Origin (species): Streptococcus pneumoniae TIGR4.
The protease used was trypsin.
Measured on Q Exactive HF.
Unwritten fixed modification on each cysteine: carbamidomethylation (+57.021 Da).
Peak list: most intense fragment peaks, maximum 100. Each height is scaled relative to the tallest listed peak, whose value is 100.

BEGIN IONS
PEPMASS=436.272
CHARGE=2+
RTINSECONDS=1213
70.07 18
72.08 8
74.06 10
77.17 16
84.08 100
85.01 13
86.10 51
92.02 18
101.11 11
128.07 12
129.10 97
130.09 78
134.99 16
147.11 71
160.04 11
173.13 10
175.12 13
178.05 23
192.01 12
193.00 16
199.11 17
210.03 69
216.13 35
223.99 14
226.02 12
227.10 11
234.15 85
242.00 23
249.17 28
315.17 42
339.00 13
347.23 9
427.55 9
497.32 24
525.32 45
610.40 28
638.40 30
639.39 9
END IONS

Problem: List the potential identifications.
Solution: {"TGRPILSK": "99%"}

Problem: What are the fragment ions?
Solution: y1 (147.11), y2 (234.15), y3 (347.23), b5 (525.32), b6 (638.40), y1-H2O (129.10), y1-NH3 (130.09), y2-H2O (216.13), a1 (74.06), imm(P) (70.07), imm(K-NH3) (84.08), imm(L/I) (86.10), imm(K) (101.11)

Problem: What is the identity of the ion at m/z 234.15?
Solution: Peak m/z 234.15 -> y2: the last 2 residues (SK), charge 1+.